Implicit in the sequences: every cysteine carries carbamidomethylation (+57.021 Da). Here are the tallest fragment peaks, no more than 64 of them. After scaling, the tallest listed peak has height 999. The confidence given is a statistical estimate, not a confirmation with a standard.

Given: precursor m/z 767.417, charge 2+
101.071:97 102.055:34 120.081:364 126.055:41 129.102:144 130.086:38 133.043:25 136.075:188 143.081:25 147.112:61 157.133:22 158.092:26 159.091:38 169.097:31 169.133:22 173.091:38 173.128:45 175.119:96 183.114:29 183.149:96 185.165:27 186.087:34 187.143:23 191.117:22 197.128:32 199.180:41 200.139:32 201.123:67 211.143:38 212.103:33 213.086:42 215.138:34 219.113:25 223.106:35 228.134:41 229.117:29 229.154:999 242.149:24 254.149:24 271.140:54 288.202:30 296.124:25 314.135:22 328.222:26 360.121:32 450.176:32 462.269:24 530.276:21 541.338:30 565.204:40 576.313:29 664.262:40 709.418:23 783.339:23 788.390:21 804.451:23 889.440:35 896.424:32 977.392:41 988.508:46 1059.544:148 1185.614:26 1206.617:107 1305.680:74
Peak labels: 229.154: y(2) +PI, 328.222: y(3) +V, 462.269: b(4), 576.313: b(5) +N, 788.390: b(7) +PD, 889.440: b(8) +T, 988.508: b(9) +V, 1059.544: b(10) +A, 530.276: b(10)²⁺, 1206.617: b(11) +F, 1305.680: b(12) +V, 211.143: y(2)-H2O, 169.133: internal VP-CO, 173.128: internal TV-CO, 183.114: internal TV-H2O, 191.117: internal AF-CO, 197.128: internal VP, 201.123: internal TV, 212.103: internal NP, 213.086: internal PD, 219.113: internal AF, 296.124: internal PDT-H2O, 314.135: internal PDT, 120.081: immonium F, 136.075: immonium Y
Putative peptide: KIGYNPDTVAFVPI
Posterior probability: 99%
Calculated mass: 1532.8239 Da
Intensity explained: 61%
Bonds covered: 8 of 13
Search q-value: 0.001
Termini: one end was not made by the enzyme
Order taken from the database: K1-Y4, P6-D7, P13-I14

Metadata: Organisms in this study: Mycobacterium tuberculosis and Homo sapiens. The sample: extract: FASP tryptic digest. The peptides result from digestion with trypsin. Instrument: Q Exactive, HCD.